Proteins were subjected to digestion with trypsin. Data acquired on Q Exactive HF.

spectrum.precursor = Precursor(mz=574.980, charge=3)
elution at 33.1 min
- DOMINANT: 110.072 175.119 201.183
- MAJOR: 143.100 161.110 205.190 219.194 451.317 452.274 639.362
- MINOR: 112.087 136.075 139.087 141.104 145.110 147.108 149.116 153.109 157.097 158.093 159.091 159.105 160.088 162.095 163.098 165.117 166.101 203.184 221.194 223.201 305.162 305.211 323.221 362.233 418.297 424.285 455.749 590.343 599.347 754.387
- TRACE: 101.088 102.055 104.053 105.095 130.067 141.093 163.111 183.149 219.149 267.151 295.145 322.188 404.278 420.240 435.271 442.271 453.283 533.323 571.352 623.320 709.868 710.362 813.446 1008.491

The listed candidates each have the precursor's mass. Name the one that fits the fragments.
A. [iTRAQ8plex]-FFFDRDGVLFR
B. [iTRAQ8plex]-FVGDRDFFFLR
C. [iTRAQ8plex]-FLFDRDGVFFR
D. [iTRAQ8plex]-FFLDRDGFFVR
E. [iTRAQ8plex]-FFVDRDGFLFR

It is E, [iTRAQ8plex]-FFVDRDGFLFR.

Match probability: 99%
Fragment annotation: y1 175.119, y2 322.188, y3 435.271, y5 639.362, y6 754.387, y7²⁺ 455.749, b2 599.347, b4 813.446, y1-NH3 158.093, y2-NH3 305.162, y8-NH3 1008.491, a1 424.285, a2 571.352, immonium R-NH3 112.087, tag ion 305.211